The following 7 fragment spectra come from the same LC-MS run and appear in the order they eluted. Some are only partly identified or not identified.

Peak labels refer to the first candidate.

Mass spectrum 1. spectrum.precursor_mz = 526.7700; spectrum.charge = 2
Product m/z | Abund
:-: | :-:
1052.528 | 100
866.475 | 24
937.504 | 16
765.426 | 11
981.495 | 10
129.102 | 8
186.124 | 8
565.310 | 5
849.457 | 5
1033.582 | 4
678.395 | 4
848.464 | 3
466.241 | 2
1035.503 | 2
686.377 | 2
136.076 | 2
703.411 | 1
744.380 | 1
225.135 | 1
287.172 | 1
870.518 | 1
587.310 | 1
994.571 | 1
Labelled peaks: 136.076 [imm(Y)] | 587.310 [y5-NH3] | 686.377 [y6-NH3] | 703.411 [y6] | 744.380 [b6-NH3] | 866.475 [y7] | 937.504 [y8] | 1052.528 [p]
Peptide call: DAYVRRMAA (prob. 90%)
Likely also present: GKTSLVQRY, 2+, precursor 526.30. Ions: 186.124 [b2] | 287.172 [b3] | 466.241 [y3] | 565.310 [y4] | 678.395 [y5] | 765.426 [y6] | 870.518 [b8] | 994.571 [y8]

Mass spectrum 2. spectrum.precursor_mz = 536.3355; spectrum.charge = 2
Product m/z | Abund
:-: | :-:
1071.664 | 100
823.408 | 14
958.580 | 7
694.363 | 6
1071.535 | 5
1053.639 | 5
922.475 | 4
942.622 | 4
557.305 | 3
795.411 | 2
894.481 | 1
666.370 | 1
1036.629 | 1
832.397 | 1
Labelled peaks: 942.622 [y8] | 1071.664 [p]
Peptide call: ERLKIRGSL (prob. 60%); IKREEIKR (prob. 10%)
Likely also present: DRTAIHEVM, 2+, precursor 536.27. Ions: 557.305 [b5] | 694.363 [b6] | 823.408 [b7] | 922.475 [b8]

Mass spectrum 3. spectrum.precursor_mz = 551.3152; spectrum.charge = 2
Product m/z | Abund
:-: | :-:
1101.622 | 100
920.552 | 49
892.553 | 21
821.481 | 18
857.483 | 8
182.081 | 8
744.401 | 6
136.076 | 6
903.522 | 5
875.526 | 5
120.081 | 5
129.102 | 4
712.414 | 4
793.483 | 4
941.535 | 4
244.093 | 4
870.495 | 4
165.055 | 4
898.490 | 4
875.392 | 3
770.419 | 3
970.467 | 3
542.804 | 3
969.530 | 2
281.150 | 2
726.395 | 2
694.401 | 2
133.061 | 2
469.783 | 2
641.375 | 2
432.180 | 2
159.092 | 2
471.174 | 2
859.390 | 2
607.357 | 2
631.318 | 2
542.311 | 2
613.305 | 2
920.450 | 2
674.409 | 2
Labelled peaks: 120.081 [imm(F)] | 136.076 [imm(Y)] | 182.081 [y1] | 281.150 [y2] | 542.311 [p-H2O^2] | 542.804 [p-NH3^2] | 674.409 [b6] | 793.483 [a7] | 821.481 [b7] | 892.553 [a8] | 903.522 [b8-NH3] | 920.552 [b8] | 1101.622 [p]
Peptide call: KKRGFGFVY (prob. 90%)
Likely also present: RQVEKAWAL, 2+, precursor 550.82. Ions: 641.375 [b5] | 712.414 [b6] | 898.490 [b7] | 969.530 [b8]

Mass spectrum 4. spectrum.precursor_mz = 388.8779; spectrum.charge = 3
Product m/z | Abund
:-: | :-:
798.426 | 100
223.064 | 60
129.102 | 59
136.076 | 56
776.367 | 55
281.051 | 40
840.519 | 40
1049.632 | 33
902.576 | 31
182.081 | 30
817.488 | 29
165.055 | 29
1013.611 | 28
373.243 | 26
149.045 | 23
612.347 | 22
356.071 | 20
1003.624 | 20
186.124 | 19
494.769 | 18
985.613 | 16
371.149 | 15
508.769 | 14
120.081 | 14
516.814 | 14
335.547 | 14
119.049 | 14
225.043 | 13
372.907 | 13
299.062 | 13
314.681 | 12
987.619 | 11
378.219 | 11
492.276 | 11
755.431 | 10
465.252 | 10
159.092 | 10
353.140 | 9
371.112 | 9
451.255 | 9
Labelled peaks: 136.076 [imm(Y)] | 159.092 [imm(W)] | 182.081 [y1] | 186.124 [b2] | 378.219 [b6^2] | 492.276 [b8^2] | 755.431 [b6]
Peptide call: GKWLRNIDY (prob. 90%)

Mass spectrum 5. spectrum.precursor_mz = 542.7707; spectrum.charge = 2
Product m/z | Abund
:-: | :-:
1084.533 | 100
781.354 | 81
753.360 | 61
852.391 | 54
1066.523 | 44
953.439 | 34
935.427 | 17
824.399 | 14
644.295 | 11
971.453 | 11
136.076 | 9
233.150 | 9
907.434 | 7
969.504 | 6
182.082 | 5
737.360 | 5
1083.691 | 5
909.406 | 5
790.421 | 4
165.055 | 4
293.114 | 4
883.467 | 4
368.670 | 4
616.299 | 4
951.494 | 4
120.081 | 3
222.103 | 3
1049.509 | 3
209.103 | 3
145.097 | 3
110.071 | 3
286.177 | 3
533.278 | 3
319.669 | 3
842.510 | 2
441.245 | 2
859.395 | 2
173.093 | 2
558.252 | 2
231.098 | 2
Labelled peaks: 110.071 [imm(H)] | 145.097 [int(AT-CO)] | 173.093 [int(AT)] | 209.103 [int(HA)] | 233.150 [y2] | 286.177 [y3-H2O] | 441.245 [y4] | 616.299 [a4] | 644.295 [b4] | 753.360 [a5] | 781.354 [b5] | 824.399 [a6] | 852.391 [b6] | 935.427 [b7-H2O] | 951.494 [y7-H2O] | 953.439 [b7] | 969.504 [y7] | 1084.533 [p]
Peptide call: DRWWHATL (prob. 99%)

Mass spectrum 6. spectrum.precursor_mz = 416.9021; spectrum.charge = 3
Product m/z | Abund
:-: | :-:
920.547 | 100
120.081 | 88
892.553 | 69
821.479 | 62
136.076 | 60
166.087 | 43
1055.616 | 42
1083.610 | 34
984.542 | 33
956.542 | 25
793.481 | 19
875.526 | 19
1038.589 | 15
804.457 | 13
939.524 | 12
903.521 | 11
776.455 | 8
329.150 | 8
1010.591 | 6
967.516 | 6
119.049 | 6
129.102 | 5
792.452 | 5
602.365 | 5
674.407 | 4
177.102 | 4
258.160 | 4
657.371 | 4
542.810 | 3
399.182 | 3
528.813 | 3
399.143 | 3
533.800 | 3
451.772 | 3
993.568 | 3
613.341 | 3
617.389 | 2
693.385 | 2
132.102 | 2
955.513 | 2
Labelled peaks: 120.081 [imm(F)] | 129.102 [b2^2] | 136.076 [imm(Y)] | 166.087 [y1] | 329.150 [y2] | 451.772 [b8-H2O^2] | 533.800 [b9-NH3^2] | 617.389 [b5] | 674.407 [b6] | 793.481 [a7] | 804.457 [b7-NH3] | 821.479 [b7] | 892.553 [a8] | 903.521 [b8-NH3] | 920.547 [b8] | 1055.616 [a9] | 1083.610 [b9]
Peptide call: KKRGFGFVYF (prob. 99%)

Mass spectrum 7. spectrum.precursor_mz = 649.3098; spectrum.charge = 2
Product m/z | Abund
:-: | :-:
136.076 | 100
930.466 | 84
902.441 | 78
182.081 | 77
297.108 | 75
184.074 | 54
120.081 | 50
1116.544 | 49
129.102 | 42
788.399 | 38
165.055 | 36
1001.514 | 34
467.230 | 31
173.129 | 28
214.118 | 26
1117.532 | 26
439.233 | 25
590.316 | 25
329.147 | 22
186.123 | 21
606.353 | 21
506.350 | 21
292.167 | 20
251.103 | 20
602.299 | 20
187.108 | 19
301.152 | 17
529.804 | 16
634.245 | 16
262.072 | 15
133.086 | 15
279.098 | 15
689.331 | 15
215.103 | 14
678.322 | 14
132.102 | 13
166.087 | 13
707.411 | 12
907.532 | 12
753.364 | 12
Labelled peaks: 120.081 [imm(F)] | 136.076 [imm(Y)] | 182.081 [y1] | 186.123 [int(VN-CO)] | 187.108 [int(SV)] | 214.118 [int(VN)] | 215.103 [int(VD)] | 251.103 [int(YS)] | 279.098 [y2-H2O] | 292.167 [b2] | 297.108 [y2] | 301.152 [int(SVN)] | 329.147 [int(NVD)] | 439.233 [b3] | 602.299 [b4] | 689.331 [b5] | 788.399 [b6] | 902.441 [b7] | 1001.514 [b8] | 1116.544 [b9] | 1117.532 [y9-NH3]
Peptide call: YKFYSVNVDY (prob. 99%)

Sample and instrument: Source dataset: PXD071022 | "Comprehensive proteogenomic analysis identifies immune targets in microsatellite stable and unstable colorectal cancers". This sample is of Homo sapiens origin. Experimental condition: material: primary tumor tissue (colon); clinical group: colorectal adenocarcinoma; extract: HLA class I peptides (W6/32 immunoprecipitation). No enzymatic digestion preceded the measurement of these peptides. Mass spectrometer: Orbitrap Ascend.